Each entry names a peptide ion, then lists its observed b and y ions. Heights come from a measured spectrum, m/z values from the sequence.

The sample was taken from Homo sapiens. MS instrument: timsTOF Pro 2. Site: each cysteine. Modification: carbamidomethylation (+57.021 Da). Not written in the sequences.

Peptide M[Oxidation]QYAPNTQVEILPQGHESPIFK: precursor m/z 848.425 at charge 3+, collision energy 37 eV
	276.101 = 31 "b2"
	439.165 = 68 "b3"
	510.202 = 52 "b4"
	570.296 = 49 "y10^2+"
	591.350 = 46 "y5"
	607.254 = 51 "b5"
	721.297 = 21 "b6"
	950.404 = 61 "b8"
	969.010 = 35 "y17^2+"
	1017.536 = 100 "y18^2+"
	1049.472 = 35 "b9"
	1053.055 = 76 "y19^2+"
	1134.587 = 69 "y20^2+"
	1139.584 = 38 "y10"
	1198.616 = 33 "y21^2+"
	1252.668 = 42 "y11"

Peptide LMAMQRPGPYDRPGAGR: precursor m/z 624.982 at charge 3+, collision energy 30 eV
	316.169 = 68 "b3"
	613.353 = 100 "y6"
	731.369 = 72 "b6"
	814.907 = 73 "y15^2+"
	1260.586 = 73 "b11"

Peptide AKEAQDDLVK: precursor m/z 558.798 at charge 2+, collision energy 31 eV
	200.139 = 49 "b2"
	329.182 = 40 "b3"
	359.265 = 29 "y3"
	400.219 = 27 "b4"
	474.292 = 42 "y4"
	589.319 = 37 "y5"
	643.305 = 8 "b6"
	717.378 = 35 "y6"
	758.332 = 39 "b7"
	788.415 = 57 "y7"
	871.416 = 47 "b8"
	917.457 = 100 "y8"
	970.484 = 42 "b9"

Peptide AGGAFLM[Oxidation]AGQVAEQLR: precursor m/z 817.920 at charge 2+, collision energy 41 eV
	288.203 = 30 "y2"
	404.193 = 92 "b5"
	416.262 = 49 "y3"
	545.304 = 100 "y4"
	616.341 = 56 "y5"
	664.312 = 54 "b7"
	715.410 = 95 "y6"
	735.349 = 52 "b8"
	900.490 = 42 "y8"
	920.429 = 63 "b10"
	971.527 = 53 "y9"
	1118.562 = 32 "y10"
	1378.715 = 44 "y12"

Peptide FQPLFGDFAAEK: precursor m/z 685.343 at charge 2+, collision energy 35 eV
	276.134 = 45 "b2"
	347.193 = 63 "y3"
	418.230 = 68 "y4"
	486.271 = 56 "b4"
	565.298 = 57 "y5"
	633.340 = 55 "b5"
	737.346 = 46 "y7"
	884.415 = 72 "y8"
	997.499 = 12 "y9"
	1094.531 = 73 "b10"
	1094.552 = 100 "y10"

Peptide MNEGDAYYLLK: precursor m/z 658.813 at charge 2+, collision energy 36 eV
	246.091 = 85 "b2"
	373.281 = 10 "y3"
	536.344 = 23 "y4"
	699.408 = 41 "y5"
	770.445 = 44 "y6"
	885.472 = 19 "y7"
	942.493 = 100 "y8"
	1071.536 = 40 "y9"
	1185.579 = 39 "y10"

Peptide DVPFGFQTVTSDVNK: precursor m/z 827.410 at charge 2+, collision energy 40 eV
	261.156 = 72 "y2"
	360.224 = 73 "y3"
	475.251 = 20 "y4"
	516.245 = 26 "b5"
	562.283 = 31 "y5"
	663.314 = 60 "b6"
	663.331 = 100 "y6"
	762.399 = 51 "y7"
	791.372 = 32 "b7"
	863.447 = 51 "y8"
	892.420 = 28 "b8"
	991.488 = 40 "b9"
	991.505 = 88 "y9"
	1092.536 = 36 "b10"
	1138.574 = 31 "y10"
	1179.568 = 20 "b11"
	1195.595 = 60 "y11"
	1342.664 = 41 "y12"
	1393.663 = 35 "b13"
	1439.717 = 26 "y13"

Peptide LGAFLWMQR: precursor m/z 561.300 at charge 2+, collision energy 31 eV
	389.218 = 100 "b4"
	434.218 = 74 "y3"
	502.302 = 32 "b5"
	620.297 = 51 "y4"
	688.382 = 40 "b6"
	733.381 = 82 "y5"
	880.450 = 53 "y6"
	951.487 = 58 "y7"
	1008.508 = 48 "y8"

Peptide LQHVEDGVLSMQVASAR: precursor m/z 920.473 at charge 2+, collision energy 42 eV
	333.188 = 62 "y3"
	379.209 = 100 "b3"
	404.225 = 53 "y4"
	478.277 = 59 "b4"
	503.294 = 84 "y5"
	607.320 = 78 "b5"
	631.352 = 54 "y6"
	722.347 = 46 "b6"
	779.368 = 99 "b7"
	849.425 = 64 "y8"
	878.437 = 77 "b8"
	962.509 = 63 "y9"
	991.521 = 57 "b9"
	1061.577 = 69 "y10"
	1118.599 = 24 "y11"
	1233.626 = 38 "y12"
	1337.652 = 44 "b12"
	1362.668 = 36 "y13"
	1461.737 = 76 "y14"
	1598.796 = 66 "y15"

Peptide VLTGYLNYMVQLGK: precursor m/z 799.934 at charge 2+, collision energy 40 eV
	445.277 = 78 "y4"
	534.292 = 65 "b5"
	544.345 = 44 "y5"
	647.376 = 56 "b6"
	675.386 = 62 "y6"
	761.419 = 7 "b7"
	838.449 = 64 "y7"
	924.483 = 41 "b8"
	952.492 = 100 "y8"
	1065.576 = 57 "y9"
	1154.591 = 47 "b10"
	1228.639 = 42 "y10"
	1285.661 = 40 "y11"
	1386.709 = 6 "y12"
	1499.793 = 31 "y13"

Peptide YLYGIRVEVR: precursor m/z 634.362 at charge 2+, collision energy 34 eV
	277.155 = 57 "b2"
	497.239 = 21 "b4"
	610.324 = 40 "b5"
	658.399 = 100 "y5"
	771.484 = 55 "y6"
	991.568 = 22 "y8"
	994.536 = 40 "b8"
	1104.652 = 37 "y9"

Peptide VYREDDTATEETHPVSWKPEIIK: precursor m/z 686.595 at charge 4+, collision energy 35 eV
	598.856 = 59 "y10^2+"
	599.376 = 76 "y5"
	655.281 = 29 "b11^2+"
	663.310 = 100 "b5"
	667.385 = 53 "y11^2+"
	717.909 = 53 "y12^2+"
	727.471 = 28 "y6"
	778.337 = 46 "b6"
	782.430 = 22 "y13^2+"
	846.951 = 39 "y14^2+"
	879.384 = 42 "b7"
	897.475 = 41 "y15^2+"
	913.551 = 41 "y7"
	915.911 = 51 "b16^2+"
	932.994 = 48 "y16^2+"
	950.421 = 60 "b8"
	1000.583 = 48 "y8"
	1051.469 = 32 "b9"
	1180.512 = 37 "b10"
	1196.704 = 27 "y10"

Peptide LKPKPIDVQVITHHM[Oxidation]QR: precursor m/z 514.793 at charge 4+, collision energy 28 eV
	339.239 = 58 "b3"
	413.193 = 33 "y6^2+"
	469.735 = 60 "y7^2+"
	510.316 = 27 "b9^2+"
	519.269 = 25 "y8^2+"
	564.387 = 36 "b5"
	583.298 = 100 "y9^2+"
	587.272 = 75 "y4"
	632.833 = 32 "y10^2+"
	690.346 = 42 "y11^2+"
	724.331 = 26 "y5"
	792.498 = 23 "b7"
	795.414 = 65 "y13^2+"
	891.566 = 43 "b8"
	938.463 = 25 "y7"
	1019.625 = 31 "b9"
	1037.531 = 12 "y8"
	1165.589 = 27 "y9"
	1264.658 = 18 "y10"

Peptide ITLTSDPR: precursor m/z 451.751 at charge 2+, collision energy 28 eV
	215.139 = 53 "b2"
	272.172 = 88 "y2"
	474.231 = 34 "y4"
	575.278 = 54 "y5"
	688.362 = 50 "y6"
	789.410 = 100 "y7"